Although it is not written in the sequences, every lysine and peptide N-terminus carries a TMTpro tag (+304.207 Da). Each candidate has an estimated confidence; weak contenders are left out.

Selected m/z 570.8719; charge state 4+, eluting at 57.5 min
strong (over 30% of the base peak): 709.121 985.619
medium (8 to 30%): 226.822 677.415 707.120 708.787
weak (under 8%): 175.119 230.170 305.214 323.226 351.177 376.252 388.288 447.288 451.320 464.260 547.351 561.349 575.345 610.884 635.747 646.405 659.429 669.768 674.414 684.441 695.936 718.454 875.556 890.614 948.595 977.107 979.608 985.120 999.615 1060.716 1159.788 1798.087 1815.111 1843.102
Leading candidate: AAGANKVAVIKAVR
How sure: 90%
Modifications: only the fixed ones
Molecular formula: C84[13C]21H185N23[15N]6O25
Calculated monoisotopic mass: 2279.4623 Da
Precursor error: -1.7 ppm
Share of listed intensity explained: 15%
Backbone bonds with an ion: 9 of 13
Residues the ladder does not order: G3-A4, N5-K6, I10-A12
Fragment ions: 175.12: y1; 305.21: whole tag; 376.25: b1; 447.29: b2; 547.35: a4; 561.35: b6++; 575.35: b4; 610.88: b7++; 635.75: y13+++; 646.41: b8++; 669.77: b12+++; 695.94: b9++; 890.61: y5; 1060.72: y7; 1159.79: y8

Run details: Digestion enzyme: trypsin. Recorded on Orbitrap Fusion Lumos.